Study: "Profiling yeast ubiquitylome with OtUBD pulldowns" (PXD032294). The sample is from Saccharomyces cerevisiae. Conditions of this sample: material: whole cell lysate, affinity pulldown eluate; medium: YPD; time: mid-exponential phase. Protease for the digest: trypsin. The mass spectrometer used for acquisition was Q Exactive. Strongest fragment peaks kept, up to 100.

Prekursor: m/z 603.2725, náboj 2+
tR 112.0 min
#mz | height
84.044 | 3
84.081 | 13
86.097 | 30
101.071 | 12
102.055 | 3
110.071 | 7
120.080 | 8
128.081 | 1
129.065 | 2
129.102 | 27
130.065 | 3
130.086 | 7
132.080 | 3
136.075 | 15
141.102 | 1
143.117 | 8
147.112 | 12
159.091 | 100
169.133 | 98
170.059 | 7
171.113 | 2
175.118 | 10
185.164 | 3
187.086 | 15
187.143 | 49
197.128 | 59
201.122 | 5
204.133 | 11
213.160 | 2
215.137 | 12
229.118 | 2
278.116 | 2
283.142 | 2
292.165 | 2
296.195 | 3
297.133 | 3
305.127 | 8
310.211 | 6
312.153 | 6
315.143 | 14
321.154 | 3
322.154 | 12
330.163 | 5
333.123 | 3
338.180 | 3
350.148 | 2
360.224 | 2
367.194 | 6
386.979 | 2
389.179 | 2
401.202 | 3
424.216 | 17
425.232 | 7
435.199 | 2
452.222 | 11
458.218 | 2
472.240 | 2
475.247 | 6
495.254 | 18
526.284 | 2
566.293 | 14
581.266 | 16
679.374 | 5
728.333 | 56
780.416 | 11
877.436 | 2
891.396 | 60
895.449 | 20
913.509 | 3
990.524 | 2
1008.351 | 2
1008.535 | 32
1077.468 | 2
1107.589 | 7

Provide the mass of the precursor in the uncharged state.
1204.530 Da [(m/z − 1.00728) × 2].

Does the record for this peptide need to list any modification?
No, nothing to report.

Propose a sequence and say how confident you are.
GAWYFENYR, probability 0.99

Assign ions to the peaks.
{"immonium E-H2O": 84.04, "a2": 101.07, "immonium E": 102.06, "immonium F": 120.08, "b2": 129.07, "immonium Y": 136.08, "immonium W": 159.09, "y1": 175.12, "b3-H2O": 297.13, "b3": 315.14, "y2-NH3": 321.15, "y2": 338.18, "y3-NH3": 435.20, "y3": 452.22, "y4": 581.27, "y5": 728.33, "y6": 891.40, "y7": 1077.47}

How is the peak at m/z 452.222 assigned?
The m/z 452.222 peak is y3, meaning the last 3 residues (NYR), charge 1+.